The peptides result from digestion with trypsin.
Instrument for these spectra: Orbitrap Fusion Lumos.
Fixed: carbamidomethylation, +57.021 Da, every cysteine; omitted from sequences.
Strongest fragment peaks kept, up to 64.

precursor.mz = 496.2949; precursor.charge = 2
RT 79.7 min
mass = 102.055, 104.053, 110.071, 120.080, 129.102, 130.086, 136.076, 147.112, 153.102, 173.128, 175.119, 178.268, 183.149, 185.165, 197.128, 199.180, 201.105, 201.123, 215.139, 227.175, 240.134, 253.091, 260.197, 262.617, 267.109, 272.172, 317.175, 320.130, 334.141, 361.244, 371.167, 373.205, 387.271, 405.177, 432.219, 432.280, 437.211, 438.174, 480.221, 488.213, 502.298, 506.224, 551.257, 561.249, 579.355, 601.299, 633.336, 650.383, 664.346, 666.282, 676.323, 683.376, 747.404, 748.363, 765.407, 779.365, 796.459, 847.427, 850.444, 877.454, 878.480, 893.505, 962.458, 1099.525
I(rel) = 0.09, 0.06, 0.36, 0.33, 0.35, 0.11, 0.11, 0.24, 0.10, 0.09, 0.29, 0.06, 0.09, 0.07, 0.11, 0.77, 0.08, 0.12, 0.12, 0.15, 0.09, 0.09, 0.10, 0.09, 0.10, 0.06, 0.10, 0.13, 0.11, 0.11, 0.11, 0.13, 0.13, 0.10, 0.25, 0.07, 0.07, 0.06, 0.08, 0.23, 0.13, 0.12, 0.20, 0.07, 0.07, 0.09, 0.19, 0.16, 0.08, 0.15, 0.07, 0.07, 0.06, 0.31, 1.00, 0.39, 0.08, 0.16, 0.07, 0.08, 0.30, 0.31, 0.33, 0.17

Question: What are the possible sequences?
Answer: LLDAFATIK (confidence 0.99)

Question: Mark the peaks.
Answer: 765.407: y7, 199.180: a2, 129.102: y1-H2O, 120.080: imm F, 147.112: y1, 650.383: y6, 227.175: b2, 361.244: y3, 334.141: internal DAF, 130.086: y1-NH3, 405.177: internal DAFA, 260.197: y2, 432.280: y4, 579.355: y5, 747.404: y7-H2O

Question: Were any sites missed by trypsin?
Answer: Zero.

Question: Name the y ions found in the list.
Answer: y1, y2, y3, y4, y5, y6 and y7.